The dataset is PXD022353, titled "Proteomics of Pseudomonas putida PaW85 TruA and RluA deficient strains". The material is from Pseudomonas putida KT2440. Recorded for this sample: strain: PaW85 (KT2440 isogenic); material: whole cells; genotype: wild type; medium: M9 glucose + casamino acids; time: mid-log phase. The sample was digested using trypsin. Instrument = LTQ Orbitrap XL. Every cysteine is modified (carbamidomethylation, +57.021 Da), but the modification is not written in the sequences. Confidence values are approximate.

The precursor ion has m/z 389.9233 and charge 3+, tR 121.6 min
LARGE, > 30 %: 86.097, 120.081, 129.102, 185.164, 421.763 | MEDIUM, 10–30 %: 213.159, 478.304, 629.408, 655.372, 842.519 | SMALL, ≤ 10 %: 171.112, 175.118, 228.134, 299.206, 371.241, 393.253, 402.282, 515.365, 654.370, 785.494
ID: LVIGGVNLVKR - 99%
Formula: C53H98N16O13
Precursor error: -1.6 ppm
Bond coverage: 7 of 10
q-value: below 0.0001
Observed mass: 1166.748 Da
Residues the ladder does not order: L1-V2, G5-V6, V9-K10
Interpreted peaks: 175.118 is y_1 | 402.282 is y_3 | 515.365 is y_4 | 629.408 is y_5 | 785.494 is y_7 | 393.253 is y_7++ | 842.519 is y_8 | 421.763 is y_8++ | 478.304 is y_9++ | 213.159 is b_2 | 185.164 is a_2 | 171.112 is internal IG | 228.134 is internal NL | 86.097 is imm L/I